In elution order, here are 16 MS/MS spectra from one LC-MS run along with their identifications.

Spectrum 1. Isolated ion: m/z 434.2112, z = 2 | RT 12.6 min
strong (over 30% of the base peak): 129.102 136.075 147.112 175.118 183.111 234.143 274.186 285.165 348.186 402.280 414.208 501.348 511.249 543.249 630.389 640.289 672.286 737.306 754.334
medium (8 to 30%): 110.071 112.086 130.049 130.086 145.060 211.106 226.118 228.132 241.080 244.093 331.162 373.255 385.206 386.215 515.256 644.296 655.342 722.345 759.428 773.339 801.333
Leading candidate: LNEYNSK
Probability: 0.99
Chemical formula: C37H58N10O14
Backbone bonds with an ion: 6 of 6
Precursor neutral mass: 866.408 Da
Ion assignments: {"y1-H2O": 129.10, "y1-NH3": 130.09, "immonium Y": 136.08, "y1": 147.11, "b2-NH3": 211.11, "b2": 228.13, "y2": 234.14, "y3-NH3": 331.16, "y3": 348.19, "y4": 511.25, "y5": 640.29, "y6-NH3": 737.31, "y6": 754.33}
Likely interfering peptide: RQEEEEVVRK (3+, m/z 434.56): b2 285.17, y3 402.28, b3 414.21, y4 501.35, b4 543.25, y5 630.39, y6 759.43, b6 801.33

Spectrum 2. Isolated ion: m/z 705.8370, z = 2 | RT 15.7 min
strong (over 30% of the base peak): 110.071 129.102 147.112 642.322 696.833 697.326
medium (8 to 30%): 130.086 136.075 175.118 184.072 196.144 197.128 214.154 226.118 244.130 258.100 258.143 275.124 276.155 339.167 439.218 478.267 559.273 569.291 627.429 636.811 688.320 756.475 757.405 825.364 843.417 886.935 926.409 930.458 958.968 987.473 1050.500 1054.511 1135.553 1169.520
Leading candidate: QLDKTQEEYEK
Probability: 0.99
Chemical formula: C60H95N15O24
Backbone bonds with an ion: 8 of 10
Precursor neutral mass: 1409.659 Da
Ion assignments: {"y1-H2O": 129.10, "y1-NH3": 130.09, "immonium Y": 136.08, "y1": 147.11, "a2": 214.15, "int(DK)": 244.13, "y2-H2O": 258.14, "y2": 276.16, "b3-H2O": 339.17, "y3": 439.22, "b5-NH3": 569.29, "parent-H2O^2": 696.83, "parent-NH3^2": 697.33, "y6": 825.36, "b7": 843.42, "y7": 926.41, "y8": 1054.51, "y9": 1169.52}

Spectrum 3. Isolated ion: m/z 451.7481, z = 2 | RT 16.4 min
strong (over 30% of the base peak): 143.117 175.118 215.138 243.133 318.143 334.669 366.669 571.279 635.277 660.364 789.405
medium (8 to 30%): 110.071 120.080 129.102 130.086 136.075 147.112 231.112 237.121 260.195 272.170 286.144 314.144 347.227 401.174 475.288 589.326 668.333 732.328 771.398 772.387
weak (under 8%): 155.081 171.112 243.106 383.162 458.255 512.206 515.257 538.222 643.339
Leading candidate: IEANQSLK
Probability: 0.99
Chemical formula: C38H67N11O14
Backbone bonds with an ion: 7 of 7
Precursor neutral mass: 901.482 Da
Ion assignments: {"y1-H2O": 129.10, "y1-NH3": 130.09, "y1": 147.11, "a2": 215.14, "int(NQ)": 243.11, "b2": 243.13, "y2": 260.20, "int(ANQ)": 314.14, "y3": 347.23, "int(ANQS)": 401.17, "y4-NH3": 458.26, "y4": 475.29, "y5": 589.33, "y6-NH3": 643.34, "y6": 660.36, "y7-H2O": 771.40, "y7": 789.41}

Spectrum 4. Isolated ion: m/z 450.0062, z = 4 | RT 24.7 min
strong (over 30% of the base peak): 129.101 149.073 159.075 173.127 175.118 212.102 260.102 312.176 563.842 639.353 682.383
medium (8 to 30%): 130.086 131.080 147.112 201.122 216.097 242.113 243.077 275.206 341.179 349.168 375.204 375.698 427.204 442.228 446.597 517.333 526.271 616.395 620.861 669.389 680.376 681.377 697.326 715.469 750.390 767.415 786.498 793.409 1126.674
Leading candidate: TGTVTPNPDKAVVEIKK
Probability: 0.99
Chemical formula: C79H137N21O26
Backbone bonds with an ion: 10 of 16
Precursor neutral mass: 1795.996 Da
Ion assignments: {"y1-H2O": 129.10, "y1-NH3": 130.09, "a2": 131.08, "y1": 147.11, "b2": 159.08, "b3-H2O": 242.11, "y2": 275.21, "b4-H2O": 341.18, "b5-H2O": 442.23, "y12^3": 446.60, "y4": 517.33, "y10^2": 563.84, "y5": 616.40, "y11^2": 620.86, "y12^2": 669.39, "y6": 715.47, "y7": 786.50, "y10": 1126.67}

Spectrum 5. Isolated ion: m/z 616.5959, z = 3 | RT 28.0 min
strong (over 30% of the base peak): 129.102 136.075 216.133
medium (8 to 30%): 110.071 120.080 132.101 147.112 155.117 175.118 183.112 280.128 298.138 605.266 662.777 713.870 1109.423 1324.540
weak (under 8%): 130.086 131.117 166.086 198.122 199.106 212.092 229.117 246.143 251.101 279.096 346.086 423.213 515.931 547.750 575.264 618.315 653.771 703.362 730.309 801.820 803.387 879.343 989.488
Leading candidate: SKTEEKFEDDDYDNI
Probability: 0.99
Chemical formula: C78H114N18O34
Backbone bonds with an ion: 8 of 14
Precursor neutral mass: 1846.766 Da
Ion assignments: {"immonium F": 120.08, "y1": 132.10, "immonium Y": 136.08, "b2-H2O": 198.12, "b2-NH3": 199.11, "b2": 216.13, "y2-NH3": 229.12, "y2": 246.14, "int(DY-CO)": 251.10, "int(DY)": 279.10, "int(DDD)": 346.09, "b9^2": 547.75, "b5": 575.26, "b10^2": 605.27, "b11-H2O^2": 653.77, "b11^2": 662.78, "b6": 703.36, "b13^2": 801.82, "b11": 1324.54}

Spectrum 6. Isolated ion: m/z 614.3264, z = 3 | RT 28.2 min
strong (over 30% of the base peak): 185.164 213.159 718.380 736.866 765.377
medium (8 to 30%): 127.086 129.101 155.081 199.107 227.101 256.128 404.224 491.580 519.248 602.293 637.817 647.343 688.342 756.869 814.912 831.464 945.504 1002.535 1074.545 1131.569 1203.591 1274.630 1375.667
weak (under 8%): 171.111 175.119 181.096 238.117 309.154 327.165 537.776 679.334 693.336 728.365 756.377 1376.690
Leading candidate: VLVGPTAEENIAKDQTR
Probability: 0.99
Chemical formula: C78H133N23O28
Backbone bonds with an ion: 14 of 16
Precursor neutral mass: 1839.957 Da
Ion assignments: {"int(GP-CO)": 127.09, "int(GP)": 155.08, "int(PT-CO)": 171.11, "y1": 175.12, "int(PT-H2O)": 181.10, "a2": 185.16, "int(PT)": 199.11, "b2": 213.16, "int(GPT-H2O)": 238.12, "int(GPT)": 256.13, "int(GPTA)": 327.17, "y3": 404.22, "y4": 519.25, "y9^2": 537.78, "y10^2": 602.29, "y11^2": 637.82, "y5": 647.34, "y12-H2O^2": 679.33, "y12^2": 688.34, "y6": 718.38, "y13^2": 736.87, "y14-H2O^2": 756.38, "y14-NH3^2": 756.87, "y14^2": 765.38, "y15^2": 814.91, "y7": 831.46, "y8": 945.50, "y9": 1074.55, "y10": 1203.59, "y11": 1274.63, "y12": 1375.67}

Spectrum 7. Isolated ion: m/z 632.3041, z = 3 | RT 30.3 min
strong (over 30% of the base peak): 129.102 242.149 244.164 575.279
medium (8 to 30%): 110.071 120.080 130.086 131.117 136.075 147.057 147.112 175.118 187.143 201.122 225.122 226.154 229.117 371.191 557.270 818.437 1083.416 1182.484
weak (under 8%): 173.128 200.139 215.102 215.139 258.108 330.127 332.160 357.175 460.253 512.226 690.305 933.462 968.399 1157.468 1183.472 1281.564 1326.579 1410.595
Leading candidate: IQEVVDDYDPYAKDPK
Probability: 0.90
Chemical formula: C85H127N19O30
Backbone bonds with an ion: 7 of 15
Precursor neutral mass: 1893.890 Da
Ion assignments: {"y1-H2O": 129.10, "y1-NH3": 130.09, "immonium Y": 136.08, "y1": 147.11, "int(AK)": 200.14, "int(EV-CO)": 201.12, "int(VD)": 215.10, "b2-NH3": 225.12, "y2-H2O": 226.15, "int(EV)": 229.12, "b2": 242.15, "y2": 244.16, "int(QE)": 258.11, "int(VDD)": 330.13, "int(PYA)": 332.16, "int(QEV)": 357.18, "b3": 371.19, "int(PYAK)": 460.25, "int(PYAKD)": 575.28, "y7": 818.44, "y8": 933.46, "y11": 1326.58}

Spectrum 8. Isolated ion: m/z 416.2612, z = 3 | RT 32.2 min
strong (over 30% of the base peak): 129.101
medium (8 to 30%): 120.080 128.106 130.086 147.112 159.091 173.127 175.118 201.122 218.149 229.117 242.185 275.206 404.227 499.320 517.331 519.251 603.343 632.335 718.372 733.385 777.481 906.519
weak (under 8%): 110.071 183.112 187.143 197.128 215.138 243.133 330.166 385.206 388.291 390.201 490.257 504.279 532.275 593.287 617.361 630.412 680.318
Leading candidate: IKVEFIEIKK
Probability: 0.99
Chemical formula: C60H103N13O15
Backbone bonds with an ion: 8 of 9
Precursor neutral mass: 1245.762 Da
Ion assignments: {"immonium F": 120.08, "y1-H2O": 129.10, "y1-NH3": 130.09, "y1": 147.11, "b2": 242.19, "y2": 275.21, "y3": 388.29, "int(EFI)": 390.20, "y4-H2O": 499.32, "int(KVEF)": 504.28, "y4": 517.33, "b5": 617.36, "y5": 630.41, "y6": 777.48, "y7": 906.52}

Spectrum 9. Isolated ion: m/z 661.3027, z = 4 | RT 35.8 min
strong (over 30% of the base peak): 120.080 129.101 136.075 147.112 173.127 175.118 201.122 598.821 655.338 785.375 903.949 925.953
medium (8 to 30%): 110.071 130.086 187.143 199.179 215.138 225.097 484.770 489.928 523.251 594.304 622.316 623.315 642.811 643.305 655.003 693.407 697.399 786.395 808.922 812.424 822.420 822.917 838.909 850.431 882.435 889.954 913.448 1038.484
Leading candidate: SHSSWEKLENSTNYEDLVM[Oxidation]QTK
Probability: 0.90
Chemical formula: C112H172N30O42S
Backbone bonds with an ion: 5 of 21
Precursor neutral mass: 2641.182 Da
Ion assignments: {"immonium H": 110.07, "y1-H2O": 129.10, "y1-NH3": 130.09, "immonium Y": 136.08, "y1": 147.11, "b2": 225.10, "y4": 523.25, "y5": 622.32, "y7": 850.43}

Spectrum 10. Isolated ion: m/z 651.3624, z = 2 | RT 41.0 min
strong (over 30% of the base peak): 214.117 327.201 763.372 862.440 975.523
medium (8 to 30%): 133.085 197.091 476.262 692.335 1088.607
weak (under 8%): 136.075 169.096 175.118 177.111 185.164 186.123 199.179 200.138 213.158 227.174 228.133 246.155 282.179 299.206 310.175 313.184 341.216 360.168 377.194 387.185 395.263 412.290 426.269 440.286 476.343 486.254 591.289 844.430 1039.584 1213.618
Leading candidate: VNIIVATDVMAR
Probability: 0.99
Chemical formula: C56H100N16O17S
Backbone bonds with an ion: 10 of 11
Precursor neutral mass: 1300.710 Da
Ion assignments: {"y1": 175.12, "int(IV-CO)": 185.16, "a2": 186.12, "b2-NH3": 197.09, "int(II-CO)": 199.18, "int(NI-CO)": 200.14, "int(IV)": 213.16, "b2": 214.12, "int(II)": 227.17, "int(NI)": 228.13, "y2": 246.16, "a3": 299.21, "b3-NH3": 310.18, "b3": 327.20, "int(NII)": 341.22, "y3-NH3": 360.17, "y3": 377.19, "int(VATD)": 387.19, "a4": 412.29, "b4": 440.29, "y4": 476.26, "y5": 591.29, "y6": 692.34, "y7": 763.37, "y8-H2O": 844.43, "y8": 862.44, "y9": 975.52, "y10": 1088.61}

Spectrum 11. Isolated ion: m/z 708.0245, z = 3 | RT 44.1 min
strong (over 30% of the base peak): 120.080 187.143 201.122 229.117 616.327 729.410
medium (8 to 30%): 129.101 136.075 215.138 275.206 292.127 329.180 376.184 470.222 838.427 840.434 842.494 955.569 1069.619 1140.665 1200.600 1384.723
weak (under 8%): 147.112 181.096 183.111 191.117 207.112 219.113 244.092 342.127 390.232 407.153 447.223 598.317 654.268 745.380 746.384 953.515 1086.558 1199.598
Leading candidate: DLFAYQDEANIILPEDKK
Probability: 0.99
Chemical formula: C96H148N22O32
Backbone bonds with an ion: 13 of 17
Precursor neutral mass: 2121.052 Da
Ion assignments: {"immonium F": 120.08, "y1-H2O": 129.10, "immonium Y": 136.08, "y1": 147.11, "int(FA-CO)": 191.12, "a2": 201.12, "int(FA)": 219.11, "b2": 229.12, "int(QD)": 244.09, "y2": 275.21, "int(YQ)": 292.13, "int(PED)": 342.13, "b3": 376.18, "y3": 390.23, "int(YQD)": 407.15, "b4": 447.22, "int(PEDK)": 470.22, "y5-H2O": 598.32, "y5": 616.33, "y6": 729.41, "y14^2": 838.43, "y7": 842.49, "y8": 955.57, "y9": 1069.62, "y10": 1140.67, "y12": 1384.72}

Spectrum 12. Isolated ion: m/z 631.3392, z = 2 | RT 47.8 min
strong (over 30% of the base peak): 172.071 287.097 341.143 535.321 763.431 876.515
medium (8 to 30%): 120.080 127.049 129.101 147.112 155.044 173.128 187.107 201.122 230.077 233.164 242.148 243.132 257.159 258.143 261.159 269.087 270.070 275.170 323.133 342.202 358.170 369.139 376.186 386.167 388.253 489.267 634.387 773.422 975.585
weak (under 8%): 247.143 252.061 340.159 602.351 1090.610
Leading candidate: GNDVLEVFLQK
Probability: 0.99
Chemical formula: C57H92N14O18
Backbone bonds with an ion: 9 of 10
Precursor neutral mass: 1260.664 Da
Ion assignments: {"immonium F": 120.08, "y1-H2O": 129.10, "y1": 147.11, "b2-NH3": 155.04, "b2": 172.07, "int(ND)": 230.08, "int(FL-CO)": 233.16, "int(LQ)": 242.15, "int(LE)": 243.13, "int(VF)": 247.14, "y2-H2O": 257.16, "y2-NH3": 258.14, "int(FL)": 261.16, "b3-H2O": 269.09, "b3-NH3": 270.07, "y2": 275.17, "b3": 287.10, "int(VLE)": 342.20, "a4": 358.17, "b4-NH3": 369.14, "int(EVF)": 376.19, "b4": 386.17, "y3": 388.25, "int(LEVF)": 489.27, "y4": 535.32, "y5": 634.39, "y6": 763.43, "y7": 876.52, "y8": 975.59, "y9": 1090.61}

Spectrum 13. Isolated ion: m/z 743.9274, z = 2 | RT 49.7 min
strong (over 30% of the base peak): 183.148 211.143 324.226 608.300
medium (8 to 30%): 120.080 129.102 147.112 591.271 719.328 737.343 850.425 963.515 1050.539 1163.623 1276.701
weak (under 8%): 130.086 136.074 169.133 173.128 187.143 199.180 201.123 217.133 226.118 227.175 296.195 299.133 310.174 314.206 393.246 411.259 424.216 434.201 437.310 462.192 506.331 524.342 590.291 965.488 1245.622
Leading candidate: PLILSIIEPSNYK
Probability: 0.99
Chemical formula: C70H115N15O20
Backbone bonds with an ion: 10 of 12
Precursor neutral mass: 1485.840 Da
Ion assignments: {"y1-H2O": 129.10, "y1-NH3": 130.09, "immonium Y": 136.07, "y1": 147.11, "int(LS-CO)": 173.13, "a2": 183.15, "int(LI-CO)": 199.18, "int(LS)": 201.12, "b2": 211.14, "int(LI)": 227.18, "int(ILS-H2O)": 296.20, "int(PSN)": 299.13, "y2": 310.17, "int(ILS)": 314.21, "b3": 324.23, "y3": 424.22, "b4": 437.31, "int(PSNY)": 462.19, "b5-H2O": 506.33, "b5": 524.34, "y5-H2O": 590.29, "y5-NH3": 591.27, "y5": 608.30, "y6-H2O": 719.33, "y6": 737.34, "y7": 850.43, "y8": 963.52, "y9": 1050.54, "y10": 1163.62, "y11": 1276.70}

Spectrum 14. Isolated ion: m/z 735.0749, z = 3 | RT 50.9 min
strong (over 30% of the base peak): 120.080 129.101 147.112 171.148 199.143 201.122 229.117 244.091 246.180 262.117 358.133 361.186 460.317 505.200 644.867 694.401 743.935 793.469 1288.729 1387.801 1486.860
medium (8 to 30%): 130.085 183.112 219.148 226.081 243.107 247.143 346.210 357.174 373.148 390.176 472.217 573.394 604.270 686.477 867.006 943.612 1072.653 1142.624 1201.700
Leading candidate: IDQNFVVVSEEEKLITLVK
Probability: 0.99
Chemical formula: C100H167N23O32
Backbone bonds with an ion: 14 of 18
Precursor neutral mass: 2202.203 Da
Ion assignments: {"immonium F": 120.08, "y1-H2O": 129.10, "y1-NH3": 130.09, "y1": 147.11, "int(VV-CO)": 171.15, "int(VV)": 199.14, "a2": 201.12, "int(FV-CO)": 219.15, "b2": 229.12, "int(QN)": 243.11, "int(DQ)": 244.09, "y2": 246.18, "int(FV)": 247.14, "int(NF)": 262.12, "int(FVV)": 346.21, "b3": 357.17, "int(DQN)": 358.13, "int(NFV)": 361.19, "int(QNF)": 390.18, "int(DQNF)": 505.20, "y5": 573.39, "y11^2": 644.87, "y6": 686.48, "y12^2": 694.40, "y13^2": 743.94, "y14^2": 793.47, "y15^2": 867.01, "y8": 943.61, "y9": 1072.65, "y10": 1201.70, "y11": 1288.73, "y12": 1387.80, "y13": 1486.86}

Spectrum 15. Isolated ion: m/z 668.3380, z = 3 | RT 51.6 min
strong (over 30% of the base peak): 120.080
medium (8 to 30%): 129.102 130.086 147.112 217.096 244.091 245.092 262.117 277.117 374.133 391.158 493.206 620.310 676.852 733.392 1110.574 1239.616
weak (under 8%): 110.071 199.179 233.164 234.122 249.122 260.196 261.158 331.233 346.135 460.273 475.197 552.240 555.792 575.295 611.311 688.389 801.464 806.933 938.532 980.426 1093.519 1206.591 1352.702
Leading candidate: FNEFLIEGDHLIDEALK
Probability: 0.99
Chemical formula: C92H139N21O29
Backbone bonds with an ion: 14 of 16
Precursor neutral mass: 2001.992 Da
Ion assignments: {"immonium H": 110.07, "immonium F": 120.08, "y1-H2O": 129.10, "y1-NH3": 130.09, "y1": 147.11, "int(FL-CO)": 233.16, "a2": 234.12, "int(NE)": 244.09, "b2-NH3": 245.09, "int(EF-CO)": 249.12, "y2": 260.20, "int(FL)": 261.16, "b2": 262.12, "int(EF)": 277.12, "y3": 331.23, "b3-NH3": 374.13, "b3": 391.16, "y4": 460.27, "y10^2": 555.79, "y5": 575.30, "y11-H2O^2": 611.31, "y11^2": 620.31, "y12^2": 676.85, "y6": 688.39, "y13^2": 733.39, "y7": 801.46, "y14^2": 806.93, "y8": 938.53, "y10": 1110.57, "y11": 1239.62, "y12": 1352.70}

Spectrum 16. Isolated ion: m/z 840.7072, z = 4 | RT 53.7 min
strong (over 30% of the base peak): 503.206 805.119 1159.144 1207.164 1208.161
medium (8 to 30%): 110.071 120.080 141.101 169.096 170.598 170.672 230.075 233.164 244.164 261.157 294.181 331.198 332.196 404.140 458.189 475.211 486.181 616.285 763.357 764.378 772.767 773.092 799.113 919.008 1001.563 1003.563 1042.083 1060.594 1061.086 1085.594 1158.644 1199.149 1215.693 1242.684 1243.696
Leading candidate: SSDNVIFIAPPVNGIEVIAAHTLDQVTKVSPK
Probability: 0.90
Chemical formula: C151H247N39O47
Backbone bonds with an ion: 13 of 31
Precursor neutral mass: 3358.800 Da
Ion assignments: {"immonium H": 110.07, "immonium F": 120.08, "int(AP-CO)": 141.10, "int(AP)": 169.10, "int(DN)": 230.08, "int(IF-CO)": 233.16, "y2": 244.16, "int(IF)": 261.16, "int(PPV)": 294.18, "y3": 331.20, "int(FIA)": 332.20, "b4": 404.14, "a5": 475.21, "b5-NH3": 486.18, "b5": 503.21, "b6": 616.29, "b7": 763.36, "y22^3": 772.77, "y23^3": 805.12, "y9": 1001.56, "y19^2": 1003.56, "y20^2": 1060.59, "y22^2": 1158.64, "y22^2 M+1": 1159.14, "y23^2": 1207.16, "y11": 1215.69, "y24^2": 1242.68}

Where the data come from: Enzyme: trypsin. The peptide ions were fragmented by HCD; the mass spectrometer was Orbitrap Exploris 480.